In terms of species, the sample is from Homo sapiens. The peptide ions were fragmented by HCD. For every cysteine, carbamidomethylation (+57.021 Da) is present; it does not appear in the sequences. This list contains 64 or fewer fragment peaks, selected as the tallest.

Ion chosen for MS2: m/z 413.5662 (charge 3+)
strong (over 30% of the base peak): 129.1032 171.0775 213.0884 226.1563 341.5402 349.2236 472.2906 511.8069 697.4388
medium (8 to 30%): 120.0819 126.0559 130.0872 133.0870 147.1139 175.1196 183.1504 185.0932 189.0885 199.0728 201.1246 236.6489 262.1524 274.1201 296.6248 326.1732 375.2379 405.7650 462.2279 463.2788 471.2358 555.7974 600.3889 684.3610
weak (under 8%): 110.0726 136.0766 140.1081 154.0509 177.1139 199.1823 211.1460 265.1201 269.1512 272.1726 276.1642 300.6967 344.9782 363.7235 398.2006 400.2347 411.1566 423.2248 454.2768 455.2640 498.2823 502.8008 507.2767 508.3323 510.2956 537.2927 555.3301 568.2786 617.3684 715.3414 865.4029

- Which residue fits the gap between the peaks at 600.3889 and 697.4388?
  The peaks are 97.0499 apart, matching proline (P) with residue mass 97.0528.

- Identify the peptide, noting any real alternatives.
  ESPDLPKPLSR (almost certain)

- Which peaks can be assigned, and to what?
  y1: 175.1196
y2: 262.1524
y3: 375.2379
y4: 472.2906
y4++: 236.6489
y5: 600.3889
y5++: 300.6967
y6: 697.4388
y6++: 349.2236
y7++: 405.7650
y8++: 463.2788
y9++: 511.8069
y9+++: 341.5402
y4-H2O: 454.2768
y4-NH3: 455.2640
y9-H2O++: 502.8008
b2-H2O: 199.0728
b4-H2O: 411.1566
a2: 189.0885
int LP-CO: 183.1504
int SP: 185.0932
int LS: 201.1246
int LP: 211.1460
int PD: 213.0884
int PK: 226.1563
int PDL: 326.1732
int PDLP: 423.2248